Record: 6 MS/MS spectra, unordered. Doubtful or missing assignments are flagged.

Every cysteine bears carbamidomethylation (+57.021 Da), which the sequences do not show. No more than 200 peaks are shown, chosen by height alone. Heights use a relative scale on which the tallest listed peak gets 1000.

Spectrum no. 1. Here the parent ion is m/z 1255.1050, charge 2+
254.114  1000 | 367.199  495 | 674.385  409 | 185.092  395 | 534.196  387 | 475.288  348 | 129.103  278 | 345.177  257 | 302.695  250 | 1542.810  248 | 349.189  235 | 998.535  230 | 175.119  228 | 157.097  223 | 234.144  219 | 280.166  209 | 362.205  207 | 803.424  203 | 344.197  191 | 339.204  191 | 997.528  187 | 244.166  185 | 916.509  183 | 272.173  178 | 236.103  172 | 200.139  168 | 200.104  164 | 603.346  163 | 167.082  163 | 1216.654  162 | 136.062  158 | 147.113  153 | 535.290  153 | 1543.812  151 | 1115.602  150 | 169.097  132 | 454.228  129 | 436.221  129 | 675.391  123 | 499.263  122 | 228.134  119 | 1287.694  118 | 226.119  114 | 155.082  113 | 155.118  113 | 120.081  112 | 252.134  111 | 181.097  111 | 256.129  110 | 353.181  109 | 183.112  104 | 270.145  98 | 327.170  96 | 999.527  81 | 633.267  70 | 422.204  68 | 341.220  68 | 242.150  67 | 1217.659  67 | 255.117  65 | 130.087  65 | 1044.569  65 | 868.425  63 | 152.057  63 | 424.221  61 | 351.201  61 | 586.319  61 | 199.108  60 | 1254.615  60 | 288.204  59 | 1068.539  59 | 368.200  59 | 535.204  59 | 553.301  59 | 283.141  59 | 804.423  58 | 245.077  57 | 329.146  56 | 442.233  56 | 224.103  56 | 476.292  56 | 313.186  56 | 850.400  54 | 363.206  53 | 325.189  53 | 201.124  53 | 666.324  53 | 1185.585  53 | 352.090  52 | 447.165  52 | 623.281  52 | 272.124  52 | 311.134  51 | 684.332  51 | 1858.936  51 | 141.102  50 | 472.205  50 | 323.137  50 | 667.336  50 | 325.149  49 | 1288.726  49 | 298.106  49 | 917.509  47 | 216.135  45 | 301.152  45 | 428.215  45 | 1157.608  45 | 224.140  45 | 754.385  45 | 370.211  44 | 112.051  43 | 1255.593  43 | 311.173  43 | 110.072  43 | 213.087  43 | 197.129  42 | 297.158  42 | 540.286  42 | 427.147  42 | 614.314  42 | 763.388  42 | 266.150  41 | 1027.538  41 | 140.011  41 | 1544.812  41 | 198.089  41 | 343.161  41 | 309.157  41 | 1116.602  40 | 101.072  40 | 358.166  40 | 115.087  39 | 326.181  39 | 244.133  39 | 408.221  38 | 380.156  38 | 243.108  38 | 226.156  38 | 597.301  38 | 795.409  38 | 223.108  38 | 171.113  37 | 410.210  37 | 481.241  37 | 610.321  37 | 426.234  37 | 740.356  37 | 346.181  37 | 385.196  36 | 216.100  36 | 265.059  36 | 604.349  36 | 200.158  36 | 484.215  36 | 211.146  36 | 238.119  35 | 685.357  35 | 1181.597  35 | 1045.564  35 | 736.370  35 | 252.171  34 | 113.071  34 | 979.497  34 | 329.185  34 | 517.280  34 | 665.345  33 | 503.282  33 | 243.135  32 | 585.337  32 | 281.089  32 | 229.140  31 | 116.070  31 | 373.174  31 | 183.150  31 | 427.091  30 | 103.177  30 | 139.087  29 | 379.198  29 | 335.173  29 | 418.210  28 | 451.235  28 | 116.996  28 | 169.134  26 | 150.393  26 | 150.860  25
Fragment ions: immonium Q 101.072; y1-H2O 129.103; y1-NH3 130.087; y1 147.113; a2 157.097; b2-H2O 167.082; internal-IS-H2O 183.112; b2 185.092; internal-QS-H2O 198.089; internal-AQ 200.104; internal-IS 201.124; internal-QS 216.100; y2-H2O 216.135; y2 234.144; internal-PSA-H2O 238.119; internal-QL 242.150; internal-LE 243.135; b3-H3PO4 254.114; b3-H3PO4 13C 255.117; internal-PSA 256.129; internal-PS(ph) 265.059; internal-SPS 272.124; internal-S(ph)I 281.089; internal-TAQ-H2O 283.141; internal-TAQ 301.152; internal-EAQ-H2O 311.134; internal-AQL 313.186; internal-EAQ 329.146; internal-SPSA 343.161; y3-H2O 344.197; y3-NH3 345.177; y3-NH3 13C 346.181; b3 352.090; y3 362.205; y3 13C 363.206; b4-H3PO4 367.199; b4-H3PO4 13C 368.200; internal-QLQ 370.211; internal-PSAAT 428.215; internal-AQLE 442.233; b4-H2O 447.165; b5-H3PO4 454.228; y4 475.288; y4 13C 476.292; b5-H2O 534.196; b5-H2O 13C 535.204; b6-H3PO4 553.301; y5-H2O 585.337; y5-NH3 586.319; y5 603.346; y5 13C 604.349; b7-H3PO4 610.321; b6-H2O 633.267; b8-H3PO4 667.336; y6 674.385; y6 13C 675.391; y7 803.424; y7 13C 804.423; y8 916.509; y8 13C 917.509; y9-NH3 1027.538; y9 1044.569; y9 13C 1045.564; y10 1115.602; y10 13C 1116.602; y11 1216.654; y11 13C 1217.659; y12 1287.694; y15 1542.810; y15 13C 1543.812; y15 13C2 1544.812
Assignment: SPS(ph)ISVGGGGSPSAATAQLEAQLQSK picked at isotope +1
Confidence: 0.60
Next best: S(ph)PSISVGGGGSPSAATAQLEAQLQSK picked at isotope +1 0.35; SPSIS(ph)VGGGGSPSAATAQLEAQLQSK picked at isotope +1 0.05
Positional isomers that this scan does not fully resolve.
From protein: M protein repeat protein (NCU01327, Q1K7U4)

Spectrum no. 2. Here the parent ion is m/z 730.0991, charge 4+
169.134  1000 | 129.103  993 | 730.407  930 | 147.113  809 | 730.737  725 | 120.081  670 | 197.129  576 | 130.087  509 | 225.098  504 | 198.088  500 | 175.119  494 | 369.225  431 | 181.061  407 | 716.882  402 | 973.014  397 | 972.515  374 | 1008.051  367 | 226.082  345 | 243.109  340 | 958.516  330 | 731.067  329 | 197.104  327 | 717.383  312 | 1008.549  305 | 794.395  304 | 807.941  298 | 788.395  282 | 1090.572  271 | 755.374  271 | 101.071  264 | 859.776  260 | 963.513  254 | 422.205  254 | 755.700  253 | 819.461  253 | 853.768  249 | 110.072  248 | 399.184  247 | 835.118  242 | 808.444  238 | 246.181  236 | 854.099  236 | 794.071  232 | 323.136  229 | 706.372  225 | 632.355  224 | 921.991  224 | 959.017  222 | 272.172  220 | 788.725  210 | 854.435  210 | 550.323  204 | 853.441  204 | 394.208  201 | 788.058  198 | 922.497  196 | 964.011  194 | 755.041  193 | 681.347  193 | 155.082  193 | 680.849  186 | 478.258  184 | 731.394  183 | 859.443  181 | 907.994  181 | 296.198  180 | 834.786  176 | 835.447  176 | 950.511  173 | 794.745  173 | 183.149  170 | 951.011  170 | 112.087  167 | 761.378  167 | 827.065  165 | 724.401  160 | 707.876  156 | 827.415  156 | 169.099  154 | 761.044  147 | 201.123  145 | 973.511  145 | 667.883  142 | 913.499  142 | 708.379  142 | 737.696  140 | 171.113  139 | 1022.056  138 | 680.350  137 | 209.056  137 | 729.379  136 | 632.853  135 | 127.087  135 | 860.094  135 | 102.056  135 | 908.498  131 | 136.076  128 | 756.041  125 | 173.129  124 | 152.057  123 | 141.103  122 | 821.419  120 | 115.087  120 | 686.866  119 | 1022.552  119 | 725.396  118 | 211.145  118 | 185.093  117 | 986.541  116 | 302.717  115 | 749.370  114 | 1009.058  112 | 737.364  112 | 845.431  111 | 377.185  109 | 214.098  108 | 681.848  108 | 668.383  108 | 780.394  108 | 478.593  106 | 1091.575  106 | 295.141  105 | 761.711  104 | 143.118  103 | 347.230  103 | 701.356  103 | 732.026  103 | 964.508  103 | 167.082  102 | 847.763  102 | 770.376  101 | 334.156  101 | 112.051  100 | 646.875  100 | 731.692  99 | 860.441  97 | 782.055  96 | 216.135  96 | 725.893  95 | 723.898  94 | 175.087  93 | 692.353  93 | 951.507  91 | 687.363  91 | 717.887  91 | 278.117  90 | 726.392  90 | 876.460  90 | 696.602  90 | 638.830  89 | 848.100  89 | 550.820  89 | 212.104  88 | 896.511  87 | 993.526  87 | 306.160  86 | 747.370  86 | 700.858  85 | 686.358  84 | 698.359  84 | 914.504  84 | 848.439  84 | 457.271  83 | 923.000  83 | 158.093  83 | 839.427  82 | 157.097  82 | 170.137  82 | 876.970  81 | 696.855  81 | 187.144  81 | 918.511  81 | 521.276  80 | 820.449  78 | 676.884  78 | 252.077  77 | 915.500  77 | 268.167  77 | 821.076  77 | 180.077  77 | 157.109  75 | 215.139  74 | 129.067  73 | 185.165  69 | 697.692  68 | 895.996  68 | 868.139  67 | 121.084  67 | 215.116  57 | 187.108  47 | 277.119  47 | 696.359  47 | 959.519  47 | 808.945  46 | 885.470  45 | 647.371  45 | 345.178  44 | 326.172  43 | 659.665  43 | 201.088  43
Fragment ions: a1 101.071; immonium E 102.056; immonium R-NH3 112.087; immonium Y 136.076; y1-H2O 157.109; y1-NH3 158.093; y1 175.119; a2 215.116; b2-H2O 225.098; b2-NH3 226.082; b2 243.109; y2 272.172; b3-NH3 323.136; y3 369.225; b4-NH3 422.205; b5-NH3 521.276; y11-H3PO4²⁺ 667.883; y11-H3PO4²⁺ 13C 668.383
Assignment: QNPVVASEAESAADDRRPYRPGT(ph)PPR picked at isotope +1
Confidence: 0.55
Next best: none found

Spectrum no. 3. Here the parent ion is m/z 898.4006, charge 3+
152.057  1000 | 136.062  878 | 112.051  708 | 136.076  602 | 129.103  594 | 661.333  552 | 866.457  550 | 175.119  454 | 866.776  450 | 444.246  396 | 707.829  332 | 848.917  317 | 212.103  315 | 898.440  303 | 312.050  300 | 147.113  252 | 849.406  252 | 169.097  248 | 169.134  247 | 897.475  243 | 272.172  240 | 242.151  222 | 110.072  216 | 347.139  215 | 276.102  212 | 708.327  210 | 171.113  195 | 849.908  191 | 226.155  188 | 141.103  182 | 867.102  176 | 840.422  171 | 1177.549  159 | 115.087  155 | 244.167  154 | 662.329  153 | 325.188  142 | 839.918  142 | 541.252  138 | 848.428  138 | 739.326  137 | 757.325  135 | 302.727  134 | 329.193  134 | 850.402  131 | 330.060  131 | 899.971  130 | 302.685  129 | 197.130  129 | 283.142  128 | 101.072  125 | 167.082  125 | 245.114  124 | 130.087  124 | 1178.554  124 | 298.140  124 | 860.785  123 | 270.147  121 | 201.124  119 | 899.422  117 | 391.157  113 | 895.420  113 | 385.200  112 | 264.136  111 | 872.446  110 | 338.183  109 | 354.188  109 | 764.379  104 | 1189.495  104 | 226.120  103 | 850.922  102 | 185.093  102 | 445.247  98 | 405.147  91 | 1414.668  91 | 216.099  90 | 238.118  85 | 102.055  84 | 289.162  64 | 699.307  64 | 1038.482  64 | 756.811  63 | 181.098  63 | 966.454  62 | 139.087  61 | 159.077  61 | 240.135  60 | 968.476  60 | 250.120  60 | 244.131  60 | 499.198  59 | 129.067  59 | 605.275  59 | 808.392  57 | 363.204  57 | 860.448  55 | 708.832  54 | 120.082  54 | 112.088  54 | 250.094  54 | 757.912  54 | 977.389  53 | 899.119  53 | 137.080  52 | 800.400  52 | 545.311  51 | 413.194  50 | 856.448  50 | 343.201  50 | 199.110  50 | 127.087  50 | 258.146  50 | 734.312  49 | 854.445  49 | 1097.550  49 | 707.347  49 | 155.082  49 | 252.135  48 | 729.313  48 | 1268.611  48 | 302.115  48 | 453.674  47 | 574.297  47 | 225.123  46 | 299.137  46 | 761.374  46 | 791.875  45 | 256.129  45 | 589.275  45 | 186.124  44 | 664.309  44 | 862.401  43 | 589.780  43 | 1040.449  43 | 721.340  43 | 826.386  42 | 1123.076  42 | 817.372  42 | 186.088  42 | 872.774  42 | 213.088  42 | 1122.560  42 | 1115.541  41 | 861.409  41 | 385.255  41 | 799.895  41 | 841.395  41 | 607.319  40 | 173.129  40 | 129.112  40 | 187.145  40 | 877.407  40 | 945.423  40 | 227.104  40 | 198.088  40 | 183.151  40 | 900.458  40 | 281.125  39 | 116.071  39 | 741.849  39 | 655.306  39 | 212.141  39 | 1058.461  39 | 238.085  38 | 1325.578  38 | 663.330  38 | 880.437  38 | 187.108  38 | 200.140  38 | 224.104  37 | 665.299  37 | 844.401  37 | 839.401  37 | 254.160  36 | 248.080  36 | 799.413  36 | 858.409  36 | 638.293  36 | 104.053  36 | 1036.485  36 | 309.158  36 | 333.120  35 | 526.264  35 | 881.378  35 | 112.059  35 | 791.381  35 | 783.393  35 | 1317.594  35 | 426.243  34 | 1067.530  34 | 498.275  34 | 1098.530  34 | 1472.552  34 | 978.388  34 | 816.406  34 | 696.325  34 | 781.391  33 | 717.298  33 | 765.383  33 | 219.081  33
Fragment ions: immonium Q 101.072; immonium E 102.055; immonium M 104.053; y1-H2O 129.103; y1-NH3 130.087; immonium Y 136.076; immonium Y 13C 137.080; y1 147.113; b2-CH4SO 212.103; y2-H2O 258.146; b2 276.102; b3-CH4SO 283.142; b3 347.139; y4 444.246; y4 13C 445.247; y11²⁺ 589.275; y11²⁺ 13C 589.780; y7 808.392; y8-H2O 877.407; y8 895.420; y9 966.454; b9 977.389; b9 13C 978.388; y11 1177.549; y11 13C 1178.554
Assignment: M(ox)QAST(ph)PPPAYSSVTPNASSNYPAEK picked at isotope +2
Confidence: 0.50
Next best: M(ox)QAS(ph)TPPPAYSSVTPNASSNYPAEK picked at isotope +2 0.20; M(ox)QASTPPPAYSSVT(ph)PNASSNYPAEK picked at isotope +2 0.05; M(ox)QASTPPPAY(ph)SSVTPNASSNYPAEK picked at isotope +2 0.05
Positional isomers that this scan does not fully resolve.

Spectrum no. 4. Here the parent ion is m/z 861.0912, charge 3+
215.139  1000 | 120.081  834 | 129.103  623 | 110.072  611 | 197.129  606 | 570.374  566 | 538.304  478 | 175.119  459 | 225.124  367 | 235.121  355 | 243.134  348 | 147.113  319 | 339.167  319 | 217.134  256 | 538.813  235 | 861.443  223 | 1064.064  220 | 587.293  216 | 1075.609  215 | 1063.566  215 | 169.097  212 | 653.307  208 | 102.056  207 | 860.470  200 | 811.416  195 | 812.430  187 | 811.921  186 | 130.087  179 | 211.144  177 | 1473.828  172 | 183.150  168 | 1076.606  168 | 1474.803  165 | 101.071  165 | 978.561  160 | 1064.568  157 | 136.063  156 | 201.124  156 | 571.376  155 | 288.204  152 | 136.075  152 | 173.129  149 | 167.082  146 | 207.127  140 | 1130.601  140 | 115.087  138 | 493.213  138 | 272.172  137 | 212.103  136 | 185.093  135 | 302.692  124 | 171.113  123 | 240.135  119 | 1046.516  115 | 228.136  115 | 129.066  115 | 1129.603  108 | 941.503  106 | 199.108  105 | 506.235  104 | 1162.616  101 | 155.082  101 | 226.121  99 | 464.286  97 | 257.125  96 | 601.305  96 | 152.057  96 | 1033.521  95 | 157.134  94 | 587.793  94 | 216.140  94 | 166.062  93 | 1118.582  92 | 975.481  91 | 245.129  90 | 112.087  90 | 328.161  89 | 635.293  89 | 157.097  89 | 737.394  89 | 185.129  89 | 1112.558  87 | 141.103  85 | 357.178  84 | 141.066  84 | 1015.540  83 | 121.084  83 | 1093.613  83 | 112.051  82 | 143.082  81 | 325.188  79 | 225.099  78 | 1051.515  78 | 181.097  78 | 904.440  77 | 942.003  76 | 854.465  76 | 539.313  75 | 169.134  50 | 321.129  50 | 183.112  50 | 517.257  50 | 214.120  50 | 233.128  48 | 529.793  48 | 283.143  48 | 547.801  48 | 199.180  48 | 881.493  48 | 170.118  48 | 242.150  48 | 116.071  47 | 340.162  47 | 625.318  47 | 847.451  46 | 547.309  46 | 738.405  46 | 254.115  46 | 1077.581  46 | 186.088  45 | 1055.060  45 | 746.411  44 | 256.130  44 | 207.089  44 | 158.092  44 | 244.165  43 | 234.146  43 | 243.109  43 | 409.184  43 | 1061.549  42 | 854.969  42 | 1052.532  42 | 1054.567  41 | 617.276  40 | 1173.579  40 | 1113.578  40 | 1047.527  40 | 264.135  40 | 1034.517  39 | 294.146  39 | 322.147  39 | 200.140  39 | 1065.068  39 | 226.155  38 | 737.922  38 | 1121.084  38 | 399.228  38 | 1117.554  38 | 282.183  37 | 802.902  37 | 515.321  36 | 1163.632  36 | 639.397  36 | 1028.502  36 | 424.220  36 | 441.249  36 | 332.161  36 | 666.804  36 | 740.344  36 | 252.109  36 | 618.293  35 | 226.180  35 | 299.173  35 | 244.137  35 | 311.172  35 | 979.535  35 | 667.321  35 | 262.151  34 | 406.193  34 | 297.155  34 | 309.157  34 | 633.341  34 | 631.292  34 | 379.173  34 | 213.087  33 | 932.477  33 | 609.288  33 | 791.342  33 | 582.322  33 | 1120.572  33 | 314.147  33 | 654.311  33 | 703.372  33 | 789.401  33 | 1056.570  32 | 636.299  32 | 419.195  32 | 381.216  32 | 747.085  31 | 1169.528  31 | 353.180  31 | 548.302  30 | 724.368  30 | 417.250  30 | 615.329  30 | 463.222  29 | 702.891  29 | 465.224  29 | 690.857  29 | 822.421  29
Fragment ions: immonium Q 101.071; a1 102.056; immonium H 110.072; immonium R-NH3 112.087; immonium F 120.081; immonium F 13C 121.084; internal-PG 155.082; internal-SP-CO 157.097; y1-NH3 158.092; internal-SP-H2O 167.082; internal-PT-CO 171.113; internal-LS-CO 173.129; y1 175.119; internal-PT-H2O 181.097; internal-LS-H2O 183.112; internal-SP 185.093; internal-PT 199.108; y3-NH3²⁺ 200.140; internal-LS 201.124; internal-NP 212.103; a2 215.139; a2 13C 216.140; internal-PF-CO 217.134; b2-H2O 225.124; internal-LN 228.136; internal-PH 235.121; internal-NQ 243.109; b2 243.134; b2 13C 244.137; internal-PF 245.129; y2 288.204; internal-PPN 309.157; internal-LNP 325.188; internal-PFS 332.161; b3-H2O 339.167; internal-PNQ 340.162; b3 357.178; internal-PTLS 399.228; internal-SSPH 409.184; internal-PFSS 419.195; y7-H2O²⁺ 424.220; y8-H3PO4²⁺ 441.249; y10-H3PO4²⁺ 538.304; y5 570.374; y5 13C 571.376; y10²⁺ 587.293; y10²⁺ 13C 587.793; b5 601.305; internal-PHPTLS 633.341; y6-H3PO4 639.397; internal-PFSSPH 653.307; internal-PFSSPH 13C 654.311; y16-H3PO4²⁺ 854.465; y16-H3PO4²⁺ 13C 854.969; y8-H3PO4 881.493; y18-H3PO4²⁺ 941.503; y18-H3PO4²⁺ 13C 942.003; y9-H3PO4 978.561; y20-H3PO4²⁺ 1063.566; y20-H3PO4²⁺ 13C 1064.064; y20-H3PO4²⁺ 13C2 1064.568; y20-H3PO4²⁺ 13C3 1065.068; y10-H3PO4 1075.609; y10-H3PO4 13C 1076.606; y20²⁺ 1112.558; y21-H3PO4²⁺ 1120.572; y10 1173.579; y14-H3PO4 1473.828
Assignment: ELNPFSSPHPTLSPPNQS(ph)PGKLR picked at isotope +1
Confidence: 0.80
Next best: none found

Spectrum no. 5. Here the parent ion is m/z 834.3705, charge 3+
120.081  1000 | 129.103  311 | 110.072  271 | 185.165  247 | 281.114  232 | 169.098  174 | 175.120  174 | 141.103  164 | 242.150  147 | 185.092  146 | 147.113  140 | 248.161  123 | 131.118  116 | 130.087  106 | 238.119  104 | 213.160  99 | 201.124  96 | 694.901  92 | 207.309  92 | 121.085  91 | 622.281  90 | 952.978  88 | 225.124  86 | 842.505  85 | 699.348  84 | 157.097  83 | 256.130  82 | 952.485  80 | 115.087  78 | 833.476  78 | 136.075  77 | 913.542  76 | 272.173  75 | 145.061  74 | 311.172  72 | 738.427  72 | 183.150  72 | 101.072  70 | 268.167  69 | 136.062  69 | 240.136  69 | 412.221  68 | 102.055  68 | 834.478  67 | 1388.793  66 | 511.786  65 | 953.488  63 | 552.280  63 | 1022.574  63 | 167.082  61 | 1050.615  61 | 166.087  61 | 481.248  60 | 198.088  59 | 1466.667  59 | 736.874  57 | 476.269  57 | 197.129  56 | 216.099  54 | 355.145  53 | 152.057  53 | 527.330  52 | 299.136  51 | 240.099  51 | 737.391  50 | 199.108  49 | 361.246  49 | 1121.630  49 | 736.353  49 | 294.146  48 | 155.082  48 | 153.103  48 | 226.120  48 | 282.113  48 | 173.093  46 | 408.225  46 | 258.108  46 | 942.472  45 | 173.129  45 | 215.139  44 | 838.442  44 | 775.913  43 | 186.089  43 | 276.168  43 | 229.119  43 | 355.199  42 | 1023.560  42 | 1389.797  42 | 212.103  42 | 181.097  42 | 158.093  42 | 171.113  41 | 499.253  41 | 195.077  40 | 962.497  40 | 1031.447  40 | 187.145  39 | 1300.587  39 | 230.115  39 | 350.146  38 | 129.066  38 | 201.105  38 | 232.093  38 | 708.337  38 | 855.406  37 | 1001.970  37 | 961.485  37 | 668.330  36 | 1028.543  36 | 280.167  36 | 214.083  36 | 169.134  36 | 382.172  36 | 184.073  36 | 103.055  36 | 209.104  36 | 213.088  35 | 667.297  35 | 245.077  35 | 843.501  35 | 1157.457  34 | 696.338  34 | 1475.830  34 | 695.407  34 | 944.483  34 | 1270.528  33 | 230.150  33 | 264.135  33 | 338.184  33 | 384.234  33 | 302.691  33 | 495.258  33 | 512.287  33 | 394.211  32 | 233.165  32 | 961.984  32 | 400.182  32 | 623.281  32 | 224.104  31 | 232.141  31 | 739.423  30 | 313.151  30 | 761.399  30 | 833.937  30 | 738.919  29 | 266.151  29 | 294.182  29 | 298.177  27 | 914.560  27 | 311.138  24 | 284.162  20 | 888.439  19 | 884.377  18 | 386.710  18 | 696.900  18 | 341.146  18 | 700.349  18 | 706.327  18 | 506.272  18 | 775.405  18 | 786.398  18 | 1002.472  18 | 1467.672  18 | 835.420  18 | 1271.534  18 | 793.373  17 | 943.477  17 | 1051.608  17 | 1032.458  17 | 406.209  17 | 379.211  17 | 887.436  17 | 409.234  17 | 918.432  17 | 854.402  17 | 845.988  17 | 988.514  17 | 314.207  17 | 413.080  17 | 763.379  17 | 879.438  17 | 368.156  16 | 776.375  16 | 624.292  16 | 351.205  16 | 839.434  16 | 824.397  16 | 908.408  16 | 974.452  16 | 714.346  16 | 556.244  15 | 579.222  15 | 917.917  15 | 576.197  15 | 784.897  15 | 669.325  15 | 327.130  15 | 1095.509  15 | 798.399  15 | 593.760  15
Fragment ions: -
Assignment: no confident match

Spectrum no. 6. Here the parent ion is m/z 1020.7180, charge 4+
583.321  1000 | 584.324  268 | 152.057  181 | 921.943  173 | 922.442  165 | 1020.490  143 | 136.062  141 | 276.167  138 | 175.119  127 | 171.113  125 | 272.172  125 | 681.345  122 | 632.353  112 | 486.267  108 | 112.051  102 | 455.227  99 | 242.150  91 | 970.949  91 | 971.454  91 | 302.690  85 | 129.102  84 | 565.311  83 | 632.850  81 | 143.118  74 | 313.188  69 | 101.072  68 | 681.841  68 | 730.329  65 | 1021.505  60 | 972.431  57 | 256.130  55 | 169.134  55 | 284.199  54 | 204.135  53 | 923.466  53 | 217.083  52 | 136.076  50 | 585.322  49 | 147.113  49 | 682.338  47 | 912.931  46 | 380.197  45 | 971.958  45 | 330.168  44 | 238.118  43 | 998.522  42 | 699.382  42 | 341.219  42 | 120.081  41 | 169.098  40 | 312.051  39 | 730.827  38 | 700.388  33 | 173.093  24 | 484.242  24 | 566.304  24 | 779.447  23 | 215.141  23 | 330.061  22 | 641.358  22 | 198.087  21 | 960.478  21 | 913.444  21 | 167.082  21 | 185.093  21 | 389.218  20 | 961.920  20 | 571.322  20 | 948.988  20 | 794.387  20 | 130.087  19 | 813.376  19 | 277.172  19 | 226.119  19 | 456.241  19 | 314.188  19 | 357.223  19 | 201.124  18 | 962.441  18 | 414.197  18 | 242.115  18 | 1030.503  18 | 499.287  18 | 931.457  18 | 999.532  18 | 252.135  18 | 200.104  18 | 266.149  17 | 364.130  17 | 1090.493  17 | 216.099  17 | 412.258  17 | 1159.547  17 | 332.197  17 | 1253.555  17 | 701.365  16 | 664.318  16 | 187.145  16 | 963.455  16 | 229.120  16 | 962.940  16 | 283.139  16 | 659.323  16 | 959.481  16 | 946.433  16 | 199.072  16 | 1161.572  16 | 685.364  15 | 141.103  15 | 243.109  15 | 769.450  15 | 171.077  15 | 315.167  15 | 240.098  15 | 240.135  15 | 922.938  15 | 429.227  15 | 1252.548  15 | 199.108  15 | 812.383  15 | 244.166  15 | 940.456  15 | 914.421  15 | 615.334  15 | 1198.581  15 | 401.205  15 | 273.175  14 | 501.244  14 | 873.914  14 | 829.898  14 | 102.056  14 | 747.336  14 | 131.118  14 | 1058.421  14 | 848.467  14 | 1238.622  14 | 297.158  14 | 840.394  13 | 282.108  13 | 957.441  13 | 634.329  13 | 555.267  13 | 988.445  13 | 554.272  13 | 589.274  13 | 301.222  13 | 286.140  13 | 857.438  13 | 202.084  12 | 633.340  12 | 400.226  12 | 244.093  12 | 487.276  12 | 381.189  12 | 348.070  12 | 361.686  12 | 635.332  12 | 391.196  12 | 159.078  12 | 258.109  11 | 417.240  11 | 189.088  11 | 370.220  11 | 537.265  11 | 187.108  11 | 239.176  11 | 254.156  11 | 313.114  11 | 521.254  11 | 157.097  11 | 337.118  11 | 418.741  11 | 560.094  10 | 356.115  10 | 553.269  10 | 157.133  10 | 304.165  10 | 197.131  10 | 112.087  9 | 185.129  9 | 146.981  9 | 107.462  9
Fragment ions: immonium Q 101.072; immonium E 102.056; y1-H2O 129.102; y1-NH3 130.087; a2 143.118; y1 147.113; b2 171.113; y2-NH3 187.108; y2 204.135; internal-GQG 243.109; internal-PPG 252.135; internal-PGQ 283.139; b3 284.199; y3-NH3 315.167; internal-TLD 330.168; y3 332.197; internal-VLQ 341.219; internal-S(ph)PV 364.130; internal-PPGQ 380.197; y4 389.218; internal-ATLD 401.205; b4 412.258; y5 486.267; b5 499.287; y6-NH3 566.304; y6 583.321; y6 13C 584.324; y6 13C2 585.322; y8 779.447; b8-NH3 812.383; y9-H3PO4 848.467; b9-NH3 940.456; y9 946.433; b12-H2O 1198.581
Assignment: AVLQSNSEQSATLDTATLDTSNASNDQQNQS(ph)PVPPGQGK picked at isotope +1
Confidence: 0.65
Next best: none found

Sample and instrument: The sample comes from Neurospora crassa. Digestion: trypsin. The mass spectrometer used for acquisition was Q Exactive.